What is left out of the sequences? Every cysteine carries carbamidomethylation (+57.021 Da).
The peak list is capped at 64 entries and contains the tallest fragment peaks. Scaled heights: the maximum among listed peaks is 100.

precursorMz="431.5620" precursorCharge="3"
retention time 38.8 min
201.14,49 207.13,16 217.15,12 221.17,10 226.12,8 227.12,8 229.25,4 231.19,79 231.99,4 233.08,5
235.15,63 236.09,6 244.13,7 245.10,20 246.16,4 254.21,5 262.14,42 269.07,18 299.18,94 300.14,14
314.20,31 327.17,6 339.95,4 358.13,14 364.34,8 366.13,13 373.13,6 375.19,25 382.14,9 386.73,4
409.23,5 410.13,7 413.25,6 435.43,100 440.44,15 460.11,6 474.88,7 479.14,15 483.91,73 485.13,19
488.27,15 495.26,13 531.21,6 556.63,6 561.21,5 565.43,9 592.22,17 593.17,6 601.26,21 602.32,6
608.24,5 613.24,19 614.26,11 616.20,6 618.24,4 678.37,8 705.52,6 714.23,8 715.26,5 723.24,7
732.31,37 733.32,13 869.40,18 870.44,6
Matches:
  YYPHMLIIDK, 99%
Mods: none
Monoisotopic mass: 1291.6635 Da
Share of listed intensity explained: 45%
Backbone bonds with an ion: 8 of 9
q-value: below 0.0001
From protein: Uncharacterized protein (zpbU, S5DQ55)
Position in protein: 51-60
Species: Bacillus subtilis
Peak assignments:
y2	262.14
y3	375.19
y4	488.27
y5	601.26
y6	732.31
y7	869.40
y7^2	435.43
y8^2	483.91
y9^2	565.43
b2	327.17
b4	561.21
y2-H2O	244.13
a2	299.18
y2-NH3 or y4^2	245.10
y5 M+1	602.32
y6 M+1	733.32
y7 M+1	870.44

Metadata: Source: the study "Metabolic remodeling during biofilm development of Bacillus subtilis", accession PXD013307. The analysed material came from Bacillus subtilis subsp. subtilis NCIB 3610 = ATCC 6051 = DSM 10. Conditions of this sample: strain: NCIB 3610; material: pellicle biofilm cells; time: 32 h. The proteins were cleaved with trypsin. Fragmentation used: HCD. Expect fragment mass errors of up to 0.5 m/z.